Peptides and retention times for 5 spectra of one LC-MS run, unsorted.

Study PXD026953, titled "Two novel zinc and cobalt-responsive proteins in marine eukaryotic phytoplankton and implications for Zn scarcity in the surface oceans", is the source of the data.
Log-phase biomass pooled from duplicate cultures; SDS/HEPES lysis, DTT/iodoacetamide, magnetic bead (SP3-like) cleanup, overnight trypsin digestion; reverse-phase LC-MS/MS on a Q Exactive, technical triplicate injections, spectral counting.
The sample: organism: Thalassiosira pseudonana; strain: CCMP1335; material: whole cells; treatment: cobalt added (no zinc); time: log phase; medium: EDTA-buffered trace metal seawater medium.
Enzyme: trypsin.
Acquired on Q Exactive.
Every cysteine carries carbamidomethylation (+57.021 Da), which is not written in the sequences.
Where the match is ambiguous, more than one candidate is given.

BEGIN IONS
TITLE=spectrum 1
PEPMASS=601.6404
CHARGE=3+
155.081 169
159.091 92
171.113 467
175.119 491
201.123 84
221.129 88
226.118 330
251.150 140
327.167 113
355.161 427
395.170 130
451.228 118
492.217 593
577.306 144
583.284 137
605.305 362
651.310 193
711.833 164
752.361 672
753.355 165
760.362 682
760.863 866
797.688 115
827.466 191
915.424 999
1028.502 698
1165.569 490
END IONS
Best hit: LGLPGAEHLYTAEFER (almost certain)
Peak identities: int(PG) 155.081 | b2 171.113 | y1 175.119 | y3^2 226.118 | int(HL) 251.150 | int(PGAE) 355.161 | int(GAEH) 395.170 | y3 451.228 | int(PGAEH) 492.217 | y9^2 583.284 | int(PGAEHL) 605.305 | y5 651.310 | y12^2 711.833 | y6 752.361 | y13^2 760.362 | y13^2+i 760.863 | y7 915.424 | y8 1028.502 | y9 1165.569
Retention time: 132.4 min

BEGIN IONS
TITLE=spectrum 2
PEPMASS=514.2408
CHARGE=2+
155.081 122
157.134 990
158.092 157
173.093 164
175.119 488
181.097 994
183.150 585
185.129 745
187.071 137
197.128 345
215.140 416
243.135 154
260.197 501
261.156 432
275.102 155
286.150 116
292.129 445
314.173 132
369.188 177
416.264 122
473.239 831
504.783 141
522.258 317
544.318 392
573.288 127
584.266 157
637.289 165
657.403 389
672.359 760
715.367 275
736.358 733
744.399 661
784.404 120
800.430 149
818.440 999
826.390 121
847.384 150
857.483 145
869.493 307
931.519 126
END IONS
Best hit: YQVDM[Oxidation]DLK (almost certain)
Peak identities: y2 260.197 | b2-17 275.102 | b2 292.129 | y4 522.258 | y5-64 573.288 | y5 637.289 | y6-64 672.359 | y6 736.358 | y7-17 847.384
Likely co-fragmented peptide: RPDLQLAGR (2+, m/z 513.30): y1 175.119 | b3 369.188 | y4 416.264 | y5 544.318 | y6 657.403
Retention time: 42.3 min

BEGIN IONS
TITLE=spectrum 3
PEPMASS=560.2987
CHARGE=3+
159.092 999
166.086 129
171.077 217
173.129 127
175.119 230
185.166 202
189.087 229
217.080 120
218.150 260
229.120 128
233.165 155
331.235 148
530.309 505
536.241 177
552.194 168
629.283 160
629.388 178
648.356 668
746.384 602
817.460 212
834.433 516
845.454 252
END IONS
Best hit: TDYRPLVWSTELAK (almost certain)
Peak identities: immonium W 159.092 | a2 189.087 | b2 217.080 | y2 218.150 | y3 331.235 | int(YRPL) 530.309 | b4 536.241 | y6 648.356 | b6 746.384 | a7 817.460 | y7 834.433 | b7 845.454
Retention time: 129.9 min

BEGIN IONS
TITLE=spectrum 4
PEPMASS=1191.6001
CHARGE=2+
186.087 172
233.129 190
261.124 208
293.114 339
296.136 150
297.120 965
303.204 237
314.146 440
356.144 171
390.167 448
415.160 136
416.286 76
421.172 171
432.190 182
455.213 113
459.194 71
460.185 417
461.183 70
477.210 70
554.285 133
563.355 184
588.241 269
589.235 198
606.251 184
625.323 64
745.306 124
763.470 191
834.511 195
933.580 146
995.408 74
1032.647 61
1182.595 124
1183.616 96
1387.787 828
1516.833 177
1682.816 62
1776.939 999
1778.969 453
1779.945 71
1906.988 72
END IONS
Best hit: QGQYEPYEPEEVVASLFIGVK (almost certain)
Peak identities: b2 186.087 | int(PY-28) 233.129 | int(PY) 261.124 | int(YE) 293.114 | b3-18 296.136 | b3-17 297.120 | y3 303.204 | b3 314.146 | int(EPE) 356.144 | int(YEP) 390.167 | y4 416.286 | int(QYE) 421.172 | int(PEEV) 455.213 | b4-18 459.194 | b4-17 460.185 | b4 477.210 | int(PEEVV) 554.285 | y5 563.355 | b5-18 588.241 | b5 606.251 | int(PEEVVA) 625.323 | int(PYEPEE) 745.306 | y7 763.470 | y8 834.511 | y9 933.580 | b8 995.408 | y10 1032.647 | precursor-18^2 1182.595 | y13 1387.787 | y14 1516.833 | y16 1776.939
Retention time: 146.0 min

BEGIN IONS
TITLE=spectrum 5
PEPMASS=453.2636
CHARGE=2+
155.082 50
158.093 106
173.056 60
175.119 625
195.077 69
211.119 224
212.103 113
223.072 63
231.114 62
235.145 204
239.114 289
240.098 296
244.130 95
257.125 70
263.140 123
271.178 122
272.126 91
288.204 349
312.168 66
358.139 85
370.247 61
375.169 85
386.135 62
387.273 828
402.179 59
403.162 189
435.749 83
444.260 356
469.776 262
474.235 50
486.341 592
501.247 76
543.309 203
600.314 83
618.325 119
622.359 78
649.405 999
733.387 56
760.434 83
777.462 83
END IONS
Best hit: QQYVVLR (almost certain)
Peak identities: y1-17 158.093 | y1 175.119 | int(YV-28) 235.145 | b2-18 239.114 | b2-17 240.098 | b2 257.125 | int(YV) 263.140 | y2-17 271.178 | y2 288.204 | y3-17 370.247 | y3 387.273 | b3-18 402.179 | b3-17 403.162 | precursor-18^2 444.260 | y4 486.341 | b4-18 501.247 | b5-18 600.314 | b5 618.325 | y5 649.405 | y6-17 760.434 | y6 777.462
Retention time: 51.6 min